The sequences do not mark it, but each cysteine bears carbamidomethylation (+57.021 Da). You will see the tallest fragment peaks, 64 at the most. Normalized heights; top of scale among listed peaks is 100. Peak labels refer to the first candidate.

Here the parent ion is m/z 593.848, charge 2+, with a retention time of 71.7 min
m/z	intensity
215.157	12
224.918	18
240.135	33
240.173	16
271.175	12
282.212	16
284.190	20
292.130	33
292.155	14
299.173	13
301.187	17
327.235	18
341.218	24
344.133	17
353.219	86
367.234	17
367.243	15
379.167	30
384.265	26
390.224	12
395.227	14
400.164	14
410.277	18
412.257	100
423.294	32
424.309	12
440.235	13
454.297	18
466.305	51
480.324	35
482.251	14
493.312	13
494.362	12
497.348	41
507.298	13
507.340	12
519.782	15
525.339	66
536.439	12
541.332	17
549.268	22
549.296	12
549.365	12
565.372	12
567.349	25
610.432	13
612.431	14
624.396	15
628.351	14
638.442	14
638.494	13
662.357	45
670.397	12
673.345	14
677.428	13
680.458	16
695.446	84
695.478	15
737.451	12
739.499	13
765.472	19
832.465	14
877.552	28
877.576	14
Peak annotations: {"b5+": 412.257, "b8+": 695.446, "b6+": 525.339, "y6+": 662.357, "a6+": 497.348, "y2+": 292.130, "y3+": 379.167, "b10-H2O+": 877.552, "int. GLLG": 341.218, "y5+": 549.268, "y8+": 832.465, "b8-H2O+": 677.428}
Best hit: AGLLGILGISIC
P(correct): 0.99
PTMs: only the fixed ones
Formula: C53H95N13O15S
Calculated mass: 1185.6791 Da
Share of listed intensity explained: 35%
Bond coverage: 7 of 11
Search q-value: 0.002
Precursor neutral mass: 1185.681 Da
Specificity: one end was not made by the enzyme
Stretches of unproven order: A1-L4, I11-C12

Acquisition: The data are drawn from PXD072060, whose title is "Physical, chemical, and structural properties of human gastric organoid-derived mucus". Organisms in this study: Homo sapiens and Sus scrofa domesticus. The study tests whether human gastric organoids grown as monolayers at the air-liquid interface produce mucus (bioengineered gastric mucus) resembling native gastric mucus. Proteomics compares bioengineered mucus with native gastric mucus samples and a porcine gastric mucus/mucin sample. Protein digestion was performed with trypsin. MS instrument: Bruker Daltonics timsTOF series.